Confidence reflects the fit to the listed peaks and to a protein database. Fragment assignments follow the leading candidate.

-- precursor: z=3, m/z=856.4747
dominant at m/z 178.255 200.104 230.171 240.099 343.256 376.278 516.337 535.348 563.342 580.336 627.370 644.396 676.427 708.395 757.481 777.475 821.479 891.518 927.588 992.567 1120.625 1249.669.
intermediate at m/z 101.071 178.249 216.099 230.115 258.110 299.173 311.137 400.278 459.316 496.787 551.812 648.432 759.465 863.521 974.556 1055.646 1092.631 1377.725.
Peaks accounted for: y1 = 376.278; y3 = 580.336; y4 = 708.395; y5 = 821.479; b1 = 343.256; b2 = 400.278; b3 = 563.342; b4 = 676.427; b5 = 777.475; b6 = 891.518; b7 = 992.567; b8 = 1120.625; b9 = 1249.669; b10 = 1377.725; y2-CH4SO = 459.316; y3-CH4SO = 516.337; y4-CH4SO = 644.396; y5-CH4SO = 757.481; y7-CH4SO = 927.588; y8-CH4SO = 1055.646; y8-NH3++ = 551.812; b5-H2O = 759.465; b7-H2O = 974.556; a3 = 535.348; a4 = 648.432; a6 = 863.521; a8 = 1092.631; int QA = 200.104; int TN = 216.099; int TQ = 230.115; int QE-H2O = 240.099; int QE = 258.110; int QAV = 299.173; Q immonium = 101.071; intact tag = 230.171
Proposed peptide: (tmt)-LGYITNTQEQAQAVLQGM(ox)K(tmt) (prob. 0.99)
Modifications: a TMT 6/10/11-plex tag on the N-terminus, oxidation on M18 and a TMT 6/10/11-plex tag on K19
Elemental formula: C106[13C]8H189N27[15N]2O35S
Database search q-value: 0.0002
Protein: Periplasmic binding protein (Dhaf_3249, B8G1L5)
Position in protein: 168-186
Taxon: Desulfitobacterium hafniense
Order not shown by the fragments: A11-V14, G17-M18

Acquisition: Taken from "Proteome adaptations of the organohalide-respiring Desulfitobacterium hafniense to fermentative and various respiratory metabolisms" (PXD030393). Sample origin: Desulfitobacterium hafniense DCB-2. Experimental condition: strain: DCB-2; material: cells; extract: OFF-Gel peptide fraction; fraction: 07. The proteins had been digested by trypsin. For these measurements the instrument was Orbitrap Fusion Lumos and fragmentation was done by HCD.